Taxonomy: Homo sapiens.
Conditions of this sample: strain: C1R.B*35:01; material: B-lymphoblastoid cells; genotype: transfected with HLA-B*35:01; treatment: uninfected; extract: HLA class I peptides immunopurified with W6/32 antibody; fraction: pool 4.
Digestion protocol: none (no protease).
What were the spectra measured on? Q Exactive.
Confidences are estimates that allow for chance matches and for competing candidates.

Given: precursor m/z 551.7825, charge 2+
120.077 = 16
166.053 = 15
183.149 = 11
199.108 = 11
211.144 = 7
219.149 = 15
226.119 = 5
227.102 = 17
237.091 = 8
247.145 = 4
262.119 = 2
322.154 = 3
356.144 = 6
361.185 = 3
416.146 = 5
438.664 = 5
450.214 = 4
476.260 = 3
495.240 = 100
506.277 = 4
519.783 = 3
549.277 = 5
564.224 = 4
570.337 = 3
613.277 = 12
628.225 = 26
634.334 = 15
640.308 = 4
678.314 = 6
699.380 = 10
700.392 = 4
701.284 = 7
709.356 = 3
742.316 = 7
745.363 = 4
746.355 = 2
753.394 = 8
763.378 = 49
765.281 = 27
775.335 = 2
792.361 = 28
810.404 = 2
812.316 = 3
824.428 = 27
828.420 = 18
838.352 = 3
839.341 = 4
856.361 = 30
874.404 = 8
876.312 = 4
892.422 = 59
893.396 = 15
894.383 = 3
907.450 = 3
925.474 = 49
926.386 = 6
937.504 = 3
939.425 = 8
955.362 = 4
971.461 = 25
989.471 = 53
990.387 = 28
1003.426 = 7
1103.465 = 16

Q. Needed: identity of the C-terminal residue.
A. M, that is, methionine.

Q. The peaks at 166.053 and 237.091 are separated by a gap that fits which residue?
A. A residue mass of 71.037, that of alanine (A), matches the observed gap of 71.038.

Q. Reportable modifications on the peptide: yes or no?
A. Yes, the peptide has oxidation on M9.

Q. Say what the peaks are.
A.
| m/z | ion |
|---|---|
| 166.053 | y1 |
| 237.091 | y2 |
| 506.277 | y4 |
| 634.334 | y5 |
| 763.378 | y6 |
| 892.422 | y7 |
| 989.471 | y8 |
| 495.240 | y8++ |
| 211.144 | b2 |
| 753.394 | b6 |
| 937.504 | b8 |
| 570.337 | y5-CH4SO |
| 699.380 | y6-CH4SO |
| 745.363 | y6-H2O |
| 746.355 | y6-NH3 |
| 828.420 | y7-CH4SO |
| 874.404 | y7-H2O |
| 925.474 | y8-CH4SO |
| 971.461 | y8-H2O |
| 183.149 | a2 |
| 519.783 | precursor-CH4SO++ |
| 199.108 | internal-PE-CO |
| 227.102 | internal-PE |
| 356.144 | internal-PEE |
| 640.308 | internal-PEEQR |

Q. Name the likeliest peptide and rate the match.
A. IPEEQRIAM[Oxidation]
Chance of being right: 99%

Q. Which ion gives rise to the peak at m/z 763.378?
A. Ion: y6. m/z: 763.378. Corresponds to the last 6 residues (EQRIAM), charge 1+.

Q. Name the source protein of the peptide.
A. E3 ubiquitin-protein ligase RNF123 (RNF123, Q5XPI4), residues 942 to 950.

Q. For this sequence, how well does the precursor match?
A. From the calculated m/z, 551.7817, an error of +1.5 ppm follows.

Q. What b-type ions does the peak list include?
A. b2, b6 and b8.